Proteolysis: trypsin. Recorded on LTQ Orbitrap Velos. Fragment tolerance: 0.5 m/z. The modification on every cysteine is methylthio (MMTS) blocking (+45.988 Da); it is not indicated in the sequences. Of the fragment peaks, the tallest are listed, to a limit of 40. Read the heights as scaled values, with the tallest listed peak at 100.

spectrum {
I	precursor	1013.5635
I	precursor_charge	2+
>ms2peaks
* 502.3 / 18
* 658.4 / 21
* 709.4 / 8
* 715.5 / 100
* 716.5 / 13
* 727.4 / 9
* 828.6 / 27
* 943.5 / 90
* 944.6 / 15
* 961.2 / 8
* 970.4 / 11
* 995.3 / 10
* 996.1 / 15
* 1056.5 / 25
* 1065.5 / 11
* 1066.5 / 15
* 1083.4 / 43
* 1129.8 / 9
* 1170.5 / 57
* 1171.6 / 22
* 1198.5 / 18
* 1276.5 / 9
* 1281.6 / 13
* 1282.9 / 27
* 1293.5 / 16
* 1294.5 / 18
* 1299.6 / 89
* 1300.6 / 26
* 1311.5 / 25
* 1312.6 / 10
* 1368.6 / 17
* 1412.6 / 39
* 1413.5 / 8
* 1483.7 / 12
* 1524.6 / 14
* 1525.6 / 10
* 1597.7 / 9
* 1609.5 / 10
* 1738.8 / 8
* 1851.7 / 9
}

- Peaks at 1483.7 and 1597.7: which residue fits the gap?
  Peak-to-peak difference 114.0; matches asparagine (N), residue mass 114.0.

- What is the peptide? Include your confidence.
  VTVENAIENIDIGGVTLLR (confident, 99%)

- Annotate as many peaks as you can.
  y4	502.3
y6	658.4
y7	715.5
y8	828.6
y9	943.5
y10	1056.5
y11	1170.5
y12	1299.6
y13	1412.6
y14	1483.7
y15	1597.7
b7	727.4
b9	970.4
b10	1083.4
b11	1198.5
b12	1311.5
b13	1368.6
b15	1524.6
b17	1738.8
b18	1851.7
y12-H2O	1281.6
b7-H2O	709.4
b10-H2O	1065.5
b10-NH3	1066.5
b12-H2O	1293.5
b12-NH3	1294.5
y7 M+1	716.5
y9 M+1	944.6
y11 M+1	1171.6
y12 M+1	1300.6
b12 M+1	1312.6
y13 M+1	1413.5
b15 M+1	1525.6

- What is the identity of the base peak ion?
  m/z 715.5: y7, the last 7 residues (GGVTLLR), charge 1+.

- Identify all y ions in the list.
  y4, y6, y7, y8, y9, y10, y11, y12, y13, y14 and y15.